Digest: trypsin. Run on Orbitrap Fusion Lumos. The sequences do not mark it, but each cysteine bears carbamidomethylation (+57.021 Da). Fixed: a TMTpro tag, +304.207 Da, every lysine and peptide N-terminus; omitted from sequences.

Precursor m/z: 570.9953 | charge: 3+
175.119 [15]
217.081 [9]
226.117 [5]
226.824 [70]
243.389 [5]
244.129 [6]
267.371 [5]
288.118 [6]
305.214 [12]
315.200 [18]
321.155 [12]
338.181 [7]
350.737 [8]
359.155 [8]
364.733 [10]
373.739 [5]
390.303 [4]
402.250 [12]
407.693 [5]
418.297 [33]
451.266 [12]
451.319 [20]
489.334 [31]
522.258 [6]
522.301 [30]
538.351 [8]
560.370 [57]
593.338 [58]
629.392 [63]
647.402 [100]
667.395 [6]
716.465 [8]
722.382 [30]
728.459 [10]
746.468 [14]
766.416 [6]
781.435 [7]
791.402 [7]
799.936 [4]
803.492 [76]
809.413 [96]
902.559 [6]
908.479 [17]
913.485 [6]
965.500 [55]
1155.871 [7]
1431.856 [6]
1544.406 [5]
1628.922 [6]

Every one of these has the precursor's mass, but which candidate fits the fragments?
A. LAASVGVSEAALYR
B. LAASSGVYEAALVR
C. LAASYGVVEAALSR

LAASVGVSEAALYR, choice A. A count of matched b and y ions gives 16 for A, 5 for B and 6 for C.

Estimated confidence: high
Annotation: 175.119 is y1 | 217.081 is internal SE | 226.117 is internal SVG-H2O | 244.129 is internal SVG | 288.118 is internal SEA | 305.214 is whole tag | 321.155 is y2-NH3 | 338.181 is y2 | 359.155 is internal SEAA | 390.303 is a1 | 418.297 is b1 | 451.266 is y3 | 489.334 is b2 | 522.301 is y4 | 560.370 is b3 | 593.338 is y5 | 629.392 is b4-H2O | 647.402 is b4 | 722.382 is y6 | 728.459 is b5-H2O | 746.468 is b5 | 791.402 is y7-H2O | 803.492 is b6 | 809.413 is y7 | 902.559 is b7 | 908.479 is y8 | 965.500 is y9